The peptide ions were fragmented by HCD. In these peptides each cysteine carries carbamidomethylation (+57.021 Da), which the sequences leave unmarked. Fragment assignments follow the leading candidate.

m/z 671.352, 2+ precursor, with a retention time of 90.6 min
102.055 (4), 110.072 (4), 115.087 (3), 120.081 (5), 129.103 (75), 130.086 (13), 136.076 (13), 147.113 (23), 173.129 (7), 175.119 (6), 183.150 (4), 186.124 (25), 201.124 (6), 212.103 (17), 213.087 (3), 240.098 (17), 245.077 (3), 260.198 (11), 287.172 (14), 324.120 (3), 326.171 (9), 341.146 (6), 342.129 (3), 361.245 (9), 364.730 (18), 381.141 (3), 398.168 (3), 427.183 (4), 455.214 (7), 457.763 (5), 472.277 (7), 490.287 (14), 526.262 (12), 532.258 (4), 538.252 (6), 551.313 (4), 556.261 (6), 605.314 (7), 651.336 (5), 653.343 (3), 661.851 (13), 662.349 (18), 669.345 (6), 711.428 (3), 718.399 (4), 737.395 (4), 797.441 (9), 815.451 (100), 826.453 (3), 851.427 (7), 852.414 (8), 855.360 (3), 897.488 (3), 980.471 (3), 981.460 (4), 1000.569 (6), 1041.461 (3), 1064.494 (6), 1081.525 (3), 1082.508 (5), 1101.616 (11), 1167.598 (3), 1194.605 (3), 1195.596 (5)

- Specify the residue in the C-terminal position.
  Lysine (K)

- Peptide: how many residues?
  Peptide length = 12 residues.

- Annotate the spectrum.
  815.451 [y7], 129.103 [y1-18], 186.124 [int. GK], 147.113 [y1], 662.349 [p-18^2], 490.287 [y4], 287.172 [int. TGK], 130.086 [y1-17], 260.198 [y2], 1101.616 [y10], 361.245 [y3], 797.441 [y7-18], 326.171 [int. PLD], 852.414 [b8], 455.214 [int. PLDE], 472.277 [y8^2], 605.314 [y5], 556.261 [int. PLDET], 1064.494 [b10-18], 1000.569 [y9], 669.345 [int. PLDETL], 1195.596 [b11], 1082.508 [b10], 718.399 [y6], 981.460 [b9], 551.313 [y10^2], 102.055 [imm. E], 381.141 [b4-18], 1167.598 [a11], 324.120 [b3-18], 213.087 [a2], 245.077 [int. DE], 342.129 [b3]

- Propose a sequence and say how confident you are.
  (pyro)-QETGKPLDETLK [firm]

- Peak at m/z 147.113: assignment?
  mz=147.113; ion=y1; description=the last residue (K), charge 1+

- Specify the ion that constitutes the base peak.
  m/z 815.451 is identified as y7, representing the last 7 residues (PLDETLK), charge 1+.